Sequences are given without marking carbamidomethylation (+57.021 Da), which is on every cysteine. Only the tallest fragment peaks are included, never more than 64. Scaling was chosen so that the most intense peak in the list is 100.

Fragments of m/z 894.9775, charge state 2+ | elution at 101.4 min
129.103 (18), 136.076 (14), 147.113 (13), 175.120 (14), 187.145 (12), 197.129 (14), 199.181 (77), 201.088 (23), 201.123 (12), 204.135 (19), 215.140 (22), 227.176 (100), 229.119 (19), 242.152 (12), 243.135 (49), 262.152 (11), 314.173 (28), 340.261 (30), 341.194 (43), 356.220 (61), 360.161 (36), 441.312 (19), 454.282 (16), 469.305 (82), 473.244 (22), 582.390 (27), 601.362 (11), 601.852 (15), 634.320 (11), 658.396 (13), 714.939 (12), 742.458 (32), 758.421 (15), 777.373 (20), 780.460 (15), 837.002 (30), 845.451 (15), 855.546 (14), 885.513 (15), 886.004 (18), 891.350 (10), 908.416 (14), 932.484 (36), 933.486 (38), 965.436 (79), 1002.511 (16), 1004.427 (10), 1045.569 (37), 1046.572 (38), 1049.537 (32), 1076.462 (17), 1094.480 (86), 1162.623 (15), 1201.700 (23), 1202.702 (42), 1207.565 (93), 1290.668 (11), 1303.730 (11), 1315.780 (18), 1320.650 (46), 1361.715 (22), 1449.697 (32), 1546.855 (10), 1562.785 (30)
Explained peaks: y1-H2O (129.103), Y immonium (136.076), y1 (147.113), a2 (199.181), y2 (204.135), LE-CO internal (215.140), b2 (227.176), LE internal (243.135), b3 (340.261), y3 (341.194), ILE internal (356.220), a4 (441.312), y4 (454.282), b4 (469.305), b5 (582.390), y6 (777.373), y7 (908.416), y8 (965.436), y9-H2O (1076.462), y9 (1094.480), y10 (1207.565), y11 (1320.650), y12 (1449.697), y13 (1562.785)
Leading candidate: IILEIIEGMCYLHGK - secure
Modified residues: only the fixed ones | Chemical formula: C81H133N19O22S2 | Theoretical neutral mass: 1787.9314 Da | Species: Homo sapiens

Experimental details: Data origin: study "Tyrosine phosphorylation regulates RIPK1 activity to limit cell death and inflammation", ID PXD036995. Sampled organism(s): Homo sapiens. Experimental condition: strain: HEK293T; material: cells; genotype: overexpression of Flag-tagged human RIPK1; treatment: anti-Flag pull-down of Flag-RIPK1; extract: anti-Flag immunoprecipitate, in-gel tryptic digest. The protein sample was treated with trypsin for digestion. Peptides were fragmented with HCD and the spectra were recorded on Orbitrap Fusion.